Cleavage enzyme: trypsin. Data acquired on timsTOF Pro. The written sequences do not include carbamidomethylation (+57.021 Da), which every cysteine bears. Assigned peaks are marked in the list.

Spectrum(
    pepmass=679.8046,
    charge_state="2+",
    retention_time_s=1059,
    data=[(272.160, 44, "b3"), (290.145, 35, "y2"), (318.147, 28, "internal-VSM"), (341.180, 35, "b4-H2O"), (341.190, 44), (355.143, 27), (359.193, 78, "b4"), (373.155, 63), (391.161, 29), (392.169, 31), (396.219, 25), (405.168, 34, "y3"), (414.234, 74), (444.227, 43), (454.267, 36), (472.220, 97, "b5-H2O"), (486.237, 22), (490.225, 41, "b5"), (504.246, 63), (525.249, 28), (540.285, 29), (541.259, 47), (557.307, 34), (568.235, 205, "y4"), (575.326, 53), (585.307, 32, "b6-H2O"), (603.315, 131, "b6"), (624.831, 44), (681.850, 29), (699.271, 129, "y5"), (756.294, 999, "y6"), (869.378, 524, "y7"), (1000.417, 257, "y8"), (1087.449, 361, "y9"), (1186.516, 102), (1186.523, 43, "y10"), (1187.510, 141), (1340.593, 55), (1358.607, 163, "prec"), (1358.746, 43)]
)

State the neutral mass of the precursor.
It is 1357.595 Da, since (m/z − 1.00728) × 2 gives that value.

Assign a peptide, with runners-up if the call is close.
- TAVSMLGMYDDR - almost certain, 99%

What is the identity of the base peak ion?
m/z 756.294 is identified as y6, representing the last 6 residues (GMYDDR), charge 1+.

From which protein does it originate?
Citrate synthase (Amuc_1572, B2ULK6), residues 106 to 117.

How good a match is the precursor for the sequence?
Since the calculated m/z is 679.8076, the error works out to -4.4 ppm.